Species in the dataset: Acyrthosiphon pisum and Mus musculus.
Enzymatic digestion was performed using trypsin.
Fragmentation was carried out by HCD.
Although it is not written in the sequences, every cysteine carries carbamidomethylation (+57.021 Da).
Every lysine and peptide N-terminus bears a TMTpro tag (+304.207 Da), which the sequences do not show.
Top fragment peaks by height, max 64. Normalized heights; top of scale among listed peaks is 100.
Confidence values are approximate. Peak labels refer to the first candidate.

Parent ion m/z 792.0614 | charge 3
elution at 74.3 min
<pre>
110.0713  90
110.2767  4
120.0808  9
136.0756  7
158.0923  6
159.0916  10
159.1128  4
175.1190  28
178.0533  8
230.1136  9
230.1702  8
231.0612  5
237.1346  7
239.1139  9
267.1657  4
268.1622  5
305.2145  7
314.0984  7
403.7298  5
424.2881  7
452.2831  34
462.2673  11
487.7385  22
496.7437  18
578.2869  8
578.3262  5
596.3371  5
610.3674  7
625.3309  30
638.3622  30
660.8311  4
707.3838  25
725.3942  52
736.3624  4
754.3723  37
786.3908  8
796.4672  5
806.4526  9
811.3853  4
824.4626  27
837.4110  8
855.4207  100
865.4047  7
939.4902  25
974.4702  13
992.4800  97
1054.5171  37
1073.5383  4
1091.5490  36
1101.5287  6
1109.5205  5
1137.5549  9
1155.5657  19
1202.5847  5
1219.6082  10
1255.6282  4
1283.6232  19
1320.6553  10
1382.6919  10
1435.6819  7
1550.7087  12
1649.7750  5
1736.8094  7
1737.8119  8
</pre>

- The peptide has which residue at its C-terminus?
  The residue is arginine (R).

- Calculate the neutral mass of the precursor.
  The neutral mass is 2373.162 Da, from (m/z − 1.00728) × 3.

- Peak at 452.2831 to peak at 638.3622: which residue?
  Here the gap is 186.0791, a match for tryptophan (W) with its residue mass of 186.0793.

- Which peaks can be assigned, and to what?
  - y1+ +R, 175.12
- y4+ +SSL, 462.27
- y5+ +Y, 625.33
- y6+ +E, 754.37
- y7+ +T, 855.42
- y8+ +H, 992.48
- y8++, 496.74
- y9+ +V, 1091.55
- y10+ +Q, 1219.61
- y11+ +T, 1320.66
- y11++, 660.83
- y12+ +D, 1435.68
- y13+ +D, 1550.71
- y14+ +V, 1649.78
- y15+ +S, 1736.81
- b1+ +F, 452.28
- b2+ +W, 638.36
- b3+ +S, 725.39
- b4+ +V, 824.46
- b5+ +D, 939.49
- b6+ +D, 1054.52
- b7+ +T, 1155.57
- b8+ +Q, 1283.62
- b9+ +V, 1382.69
- y1-NH3+, 158.09
- y6-H2O+, 736.36
- y7-H2O+, 837.41
- y8-H2O+, 974.47
- y8-H2O++, 487.74
- y9-H2O+, 1073.54
- y10-NH3+, 1202.58
- b3-H2O+, 707.38
- b4-H2O+, 806.45
- b7-H2O+, 1137.55
- a1+, 424.29
- a2+, 610.37
- a4+, 796.47
- a8+, 1255.63
- parent-NH3+++, 786.39
- int(TQ), 230.11
- int(DD), 231.06
- int(VH), 237.13
- int(HT), 239.11
- imm. H, 110.07
- imm. F, 120.08
- imm. Y, 136.08
- imm. W, 159.09
- tag ion, 305.21
- y15+ isotope, 1737.81

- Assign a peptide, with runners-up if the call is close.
  FWSVDDTQVHTEYSSLR (high)

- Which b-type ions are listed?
  b1, b2, b3, b4, b5, b6, b7, b8 and b9.

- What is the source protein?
  4-hydroxyphenylpyruvate dioxygenase (Hpd, P49429, Mus musculus), residues 209 to 225.

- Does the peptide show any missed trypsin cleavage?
  The peptide contains none.

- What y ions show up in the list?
  y1, y4, y5, y6, y7, y8, y9, y10, y11, y12, y13, y14 and y15.